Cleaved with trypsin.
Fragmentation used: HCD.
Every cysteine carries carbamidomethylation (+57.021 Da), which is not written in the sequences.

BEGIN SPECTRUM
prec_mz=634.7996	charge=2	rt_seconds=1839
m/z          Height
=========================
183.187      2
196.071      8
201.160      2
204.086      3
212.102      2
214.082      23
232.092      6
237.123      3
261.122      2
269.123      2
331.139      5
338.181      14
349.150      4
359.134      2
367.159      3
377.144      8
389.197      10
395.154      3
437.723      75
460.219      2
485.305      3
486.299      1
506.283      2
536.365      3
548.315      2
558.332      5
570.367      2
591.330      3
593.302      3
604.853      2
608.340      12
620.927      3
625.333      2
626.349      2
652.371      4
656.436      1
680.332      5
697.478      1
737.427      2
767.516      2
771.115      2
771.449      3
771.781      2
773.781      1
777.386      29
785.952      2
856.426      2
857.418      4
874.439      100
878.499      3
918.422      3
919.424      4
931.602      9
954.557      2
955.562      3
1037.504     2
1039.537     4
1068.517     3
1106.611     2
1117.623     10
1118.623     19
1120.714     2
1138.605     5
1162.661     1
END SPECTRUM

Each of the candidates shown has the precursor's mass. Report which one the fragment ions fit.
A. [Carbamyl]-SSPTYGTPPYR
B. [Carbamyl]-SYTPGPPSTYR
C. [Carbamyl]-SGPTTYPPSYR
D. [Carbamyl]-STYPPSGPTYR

Candidate D: [Carbamyl]-STYPPSGPTYR.

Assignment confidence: high
Labelled peaks:
y2	338.181
y5	593.302
y6	680.332
y7	777.386
y7 2+	389.197
y8	874.439
y8 2+	437.723
y9	1037.504
b2	232.092
b3	395.154
y8-H2O	856.426
y8-NH3	857.418
b2-H2O	214.082
b3-H2O	377.144
a3	367.159
int YP	261.122